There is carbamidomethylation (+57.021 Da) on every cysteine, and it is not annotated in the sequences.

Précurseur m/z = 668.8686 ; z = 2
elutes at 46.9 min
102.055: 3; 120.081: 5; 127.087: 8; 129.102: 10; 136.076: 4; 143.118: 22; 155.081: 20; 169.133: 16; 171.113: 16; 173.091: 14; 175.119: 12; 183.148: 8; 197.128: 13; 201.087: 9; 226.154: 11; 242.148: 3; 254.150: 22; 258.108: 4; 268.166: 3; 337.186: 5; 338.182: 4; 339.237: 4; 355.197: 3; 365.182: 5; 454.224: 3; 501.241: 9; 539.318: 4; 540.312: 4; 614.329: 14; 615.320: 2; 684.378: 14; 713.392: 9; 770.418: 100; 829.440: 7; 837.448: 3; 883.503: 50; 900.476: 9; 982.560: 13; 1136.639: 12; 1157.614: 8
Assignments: 102.055 imm E, 127.087 int. GP-CO, 136.076 imm Y, 143.118 int. IG-CO, 155.081 int. GP, 169.133 int. PV-CO, 171.113 int. IG, 173.091 a2+, 175.119 y1+, 197.128 int. PV, 201.087 b2+, 254.150 int. GPV, 258.108 b3+, 338.182 y2+, 454.224 b5+, 501.241 y3+, 540.312 y9++, 614.329 y4+, 713.392 y5+, 770.418 y6+, 883.503 y7+, 1136.639 y10+
Top candidate: AEGPVIGVLYYR (high, 99%)
Monoisotopic mass: 1335.7187 Da | Error: +3.0 ppm | Source protein: Cobaltochelatase subunit CobN (cobN, A0A9R0P3W8) | Protein positions: 145-156 | Stretches of unproven order: A1-E2, P4-V5

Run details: Species sampled: Amycolatopsis mediterranei S699. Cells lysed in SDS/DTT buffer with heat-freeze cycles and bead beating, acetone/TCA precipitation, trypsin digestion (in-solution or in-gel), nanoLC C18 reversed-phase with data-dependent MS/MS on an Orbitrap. Conditions of this sample: material: cells. Digestion protease: trypsin. The instrument in this experiment was Q Exactive.